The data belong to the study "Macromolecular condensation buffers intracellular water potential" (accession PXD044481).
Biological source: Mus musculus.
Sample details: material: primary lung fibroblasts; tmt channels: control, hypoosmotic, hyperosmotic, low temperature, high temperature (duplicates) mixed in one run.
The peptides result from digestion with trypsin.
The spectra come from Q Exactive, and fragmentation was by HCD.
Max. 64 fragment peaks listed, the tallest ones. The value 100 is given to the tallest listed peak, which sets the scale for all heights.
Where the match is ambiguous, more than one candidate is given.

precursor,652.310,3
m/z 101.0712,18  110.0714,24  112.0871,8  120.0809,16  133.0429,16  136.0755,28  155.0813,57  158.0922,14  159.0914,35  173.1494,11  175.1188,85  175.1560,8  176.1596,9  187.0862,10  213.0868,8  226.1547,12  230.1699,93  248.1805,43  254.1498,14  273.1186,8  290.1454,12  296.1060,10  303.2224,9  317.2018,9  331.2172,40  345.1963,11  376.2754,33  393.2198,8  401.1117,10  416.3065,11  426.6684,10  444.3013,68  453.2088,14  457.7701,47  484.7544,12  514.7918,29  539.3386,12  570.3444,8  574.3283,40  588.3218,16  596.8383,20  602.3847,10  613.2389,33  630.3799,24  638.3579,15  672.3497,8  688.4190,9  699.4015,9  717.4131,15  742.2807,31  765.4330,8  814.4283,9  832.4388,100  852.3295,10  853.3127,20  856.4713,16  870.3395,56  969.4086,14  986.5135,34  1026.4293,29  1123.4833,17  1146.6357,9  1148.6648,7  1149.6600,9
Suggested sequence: [TMT6plex]-TLWSDPGVQEC[Carbamidomethyl]YDR
ID confidence: 0.99
Molecular formula: C82[13C]4H128N21[15N]O28S
Calculated mass: 1953.9094 Da
Matched intensity: 67%
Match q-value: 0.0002
Protein's organism: Mus musculus
Neutral mass: 1953.908 Da
Matched peaks: 832.4388 = b5, 230.1699 = cleaved tag, 175.1188 = y1, 444.3013 = b2, 155.0813 = int(PG), 870.3395 = y6, 331.2172 = b1, 159.0914 = imm W, 986.5135 = b7, 613.2389 = y4, 742.2807 = y5, 1026.4293 = y8, 136.0755 = imm Y, 630.3799 = b3, 853.3127 = y6-NH3, 101.0712 = imm Q, 1123.4833 = y9, 133.0429 = imm C(cam), 717.4131 = b4, 969.4086 = y7, 453.2088 = y3, 158.0922 = y1-NH3, 254.1498 = int(PGV), 290.1454 = y2, 416.3065 = a2, 426.6684 = y6-H2O²⁺, 852.3295 = y6-H2O, 602.3847 = a3, 814.4283 = b5-H2O, 699.4015 = b4-H2O, 303.2224 = a1, 213.0868 = int(DP), 112.0871 = imm R-NH3, 273.1186 = y2-NH3